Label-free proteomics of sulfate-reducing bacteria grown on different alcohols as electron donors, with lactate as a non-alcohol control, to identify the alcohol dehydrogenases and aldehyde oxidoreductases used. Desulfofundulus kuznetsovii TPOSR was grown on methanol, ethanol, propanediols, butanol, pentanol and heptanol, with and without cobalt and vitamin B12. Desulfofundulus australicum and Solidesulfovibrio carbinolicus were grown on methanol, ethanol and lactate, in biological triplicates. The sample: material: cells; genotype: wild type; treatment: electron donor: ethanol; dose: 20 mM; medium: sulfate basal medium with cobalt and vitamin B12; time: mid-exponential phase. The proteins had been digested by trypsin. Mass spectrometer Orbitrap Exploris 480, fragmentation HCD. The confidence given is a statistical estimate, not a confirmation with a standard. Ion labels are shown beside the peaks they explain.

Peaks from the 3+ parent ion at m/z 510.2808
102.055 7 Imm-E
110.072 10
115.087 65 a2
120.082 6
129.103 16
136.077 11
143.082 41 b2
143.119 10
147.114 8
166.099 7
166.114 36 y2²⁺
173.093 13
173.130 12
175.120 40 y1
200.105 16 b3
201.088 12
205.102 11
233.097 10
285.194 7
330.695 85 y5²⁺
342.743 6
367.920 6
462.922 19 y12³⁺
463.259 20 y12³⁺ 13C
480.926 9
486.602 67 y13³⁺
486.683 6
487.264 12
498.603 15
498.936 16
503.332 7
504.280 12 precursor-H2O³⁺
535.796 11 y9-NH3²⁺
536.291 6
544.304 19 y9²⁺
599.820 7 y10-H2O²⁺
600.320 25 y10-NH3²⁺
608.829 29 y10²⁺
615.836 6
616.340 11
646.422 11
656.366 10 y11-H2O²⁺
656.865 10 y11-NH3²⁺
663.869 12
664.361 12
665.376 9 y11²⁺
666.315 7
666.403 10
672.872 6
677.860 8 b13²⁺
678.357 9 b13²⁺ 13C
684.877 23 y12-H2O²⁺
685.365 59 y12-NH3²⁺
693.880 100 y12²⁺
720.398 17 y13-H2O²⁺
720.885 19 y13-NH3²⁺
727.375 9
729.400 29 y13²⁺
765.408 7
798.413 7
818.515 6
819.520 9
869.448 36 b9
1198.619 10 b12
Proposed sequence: AAGLEGRVDSLERR 99%
PTMs: none
Elemental formula: C62H109N23O22
Theoretical neutral mass: 1527.8118 Da
Intensity explained: 72%
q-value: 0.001
Measured neutral mass: 1527.821 Da
Residues the ladder does not order: G6-D9, S10-E12